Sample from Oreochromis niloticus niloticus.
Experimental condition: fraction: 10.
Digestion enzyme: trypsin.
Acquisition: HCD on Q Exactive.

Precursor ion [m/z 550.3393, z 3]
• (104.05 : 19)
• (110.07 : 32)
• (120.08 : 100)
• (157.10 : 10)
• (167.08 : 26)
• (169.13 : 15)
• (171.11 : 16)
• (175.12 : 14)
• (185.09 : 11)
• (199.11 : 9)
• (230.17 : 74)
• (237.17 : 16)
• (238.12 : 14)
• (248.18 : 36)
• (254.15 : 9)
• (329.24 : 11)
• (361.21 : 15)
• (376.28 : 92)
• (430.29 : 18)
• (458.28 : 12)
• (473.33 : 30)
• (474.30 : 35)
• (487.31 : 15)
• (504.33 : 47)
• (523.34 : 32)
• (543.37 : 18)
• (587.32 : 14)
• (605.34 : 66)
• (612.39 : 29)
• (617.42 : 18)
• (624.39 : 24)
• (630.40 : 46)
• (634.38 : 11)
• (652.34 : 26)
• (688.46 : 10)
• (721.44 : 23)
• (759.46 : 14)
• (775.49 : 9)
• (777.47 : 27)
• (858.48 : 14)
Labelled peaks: 376.28 y1 | 504.33 y2 | 617.42 y3 | 688.46 y4 | 775.49 y5 | 329.24 b1 | 430.29 b2 | 543.37 b3 | 630.40 b4 | 777.47 b5 | 487.31 y2-17 | 612.39 b4-18 | 759.46 b5-18 | 157.10 internal PS-28 | 167.08 internal PS-18 | 185.09 internal PS | 120.08 imm(F) | 230.17 cleaved tag
Candidates, best first:
* [TMT6plex]-VTLSFPSALQK[TMT6plex]: 99%
Theoretical neutral mass: 1647.9965 Da
Mass error: -0.3 ppm
Matched intensity: 54%
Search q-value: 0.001
Protein: Aminopeptidase (NPEPPS, A0A669EJ52)
Measured neutral mass: 1647.996 Da